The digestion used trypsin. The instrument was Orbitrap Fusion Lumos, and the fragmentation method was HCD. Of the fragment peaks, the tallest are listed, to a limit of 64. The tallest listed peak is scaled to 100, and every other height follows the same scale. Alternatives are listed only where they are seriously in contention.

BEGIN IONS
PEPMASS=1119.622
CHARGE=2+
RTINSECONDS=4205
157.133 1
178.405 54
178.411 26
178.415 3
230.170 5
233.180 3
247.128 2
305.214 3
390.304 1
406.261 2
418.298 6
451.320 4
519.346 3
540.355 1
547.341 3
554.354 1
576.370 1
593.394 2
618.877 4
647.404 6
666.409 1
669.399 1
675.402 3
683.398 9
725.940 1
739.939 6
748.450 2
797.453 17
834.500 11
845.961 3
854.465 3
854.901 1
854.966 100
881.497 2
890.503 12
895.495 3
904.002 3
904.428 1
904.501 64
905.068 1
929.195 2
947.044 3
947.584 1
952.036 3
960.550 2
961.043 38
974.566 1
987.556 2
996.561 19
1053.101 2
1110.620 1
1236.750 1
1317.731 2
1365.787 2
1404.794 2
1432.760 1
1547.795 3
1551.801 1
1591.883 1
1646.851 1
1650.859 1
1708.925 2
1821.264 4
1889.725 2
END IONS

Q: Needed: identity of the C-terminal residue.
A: That is aspartate (D).

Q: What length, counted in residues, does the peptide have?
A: Its length is 14 residues.

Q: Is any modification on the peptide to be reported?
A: Yes, it is modified: a TMTpro tag on the N-terminus and a TMTpro tag on K4.

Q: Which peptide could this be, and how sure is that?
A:
1) [+304.2071]-IEQK[+304.2071]EELDDVIALD [high]

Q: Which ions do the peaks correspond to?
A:
247.128 → y2
305.214 → intact tag
390.304 → a1
418.298 → b1
519.346 → a2
547.341 → b2
647.404 → a3
675.402 → b3
739.939 → b7++
797.453 → b8++
845.961 → b9-H2O++
854.966 → b9++
895.495 → b10-H2O++
904.501 → b10++
952.036 → b11-H2O++
961.043 → b11++
987.556 → b12-H2O++
996.561 → b12++
1053.101 → b13++
1110.620 → precursor-H2O++
1236.750 → b5
1365.787 → b6
1708.925 → b9